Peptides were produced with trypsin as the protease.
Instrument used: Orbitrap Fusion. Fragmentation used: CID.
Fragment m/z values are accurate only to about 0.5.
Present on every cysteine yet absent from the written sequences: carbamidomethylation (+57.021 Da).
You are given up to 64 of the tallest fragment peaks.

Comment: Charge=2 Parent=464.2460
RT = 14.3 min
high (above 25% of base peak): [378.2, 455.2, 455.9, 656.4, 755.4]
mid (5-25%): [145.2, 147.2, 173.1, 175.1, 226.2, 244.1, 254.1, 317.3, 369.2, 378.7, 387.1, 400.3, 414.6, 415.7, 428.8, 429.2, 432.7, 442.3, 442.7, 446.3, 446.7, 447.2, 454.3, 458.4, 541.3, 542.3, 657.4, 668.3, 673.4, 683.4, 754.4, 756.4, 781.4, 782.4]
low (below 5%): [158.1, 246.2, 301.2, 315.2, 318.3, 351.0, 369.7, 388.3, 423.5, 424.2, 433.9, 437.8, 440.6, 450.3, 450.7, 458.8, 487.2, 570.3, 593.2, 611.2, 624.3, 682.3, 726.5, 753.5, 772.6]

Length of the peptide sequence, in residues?
Number of residues: 9.

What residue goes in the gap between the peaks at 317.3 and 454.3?
With a residue mass of 137.1, histidine (H) matches the gap of 137.0.

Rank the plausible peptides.
#1 ATVDSHGLK | 0.99

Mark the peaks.
y1	147.2
y3	317.3
y4	454.3
y5	541.3
y6	656.4
y7	755.4
y7^2	378.2
y8^2	428.8
b2	173.1
b4	387.1
b6	611.2
b7	668.3
b8	781.4
b3-H2O	254.1
b4-H2O	369.2
a2	145.2
a3	244.1
a5	446.3
prec-H2O^2	455.2
y5 iso1	542.3
y6 iso1	657.4
y7 iso1	756.4

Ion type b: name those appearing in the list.
b2, b4, b6, b7 and b8.

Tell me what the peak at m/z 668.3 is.
m/z 668.3 is b7: the first 7 residues (ATVDSHG), charge 1+.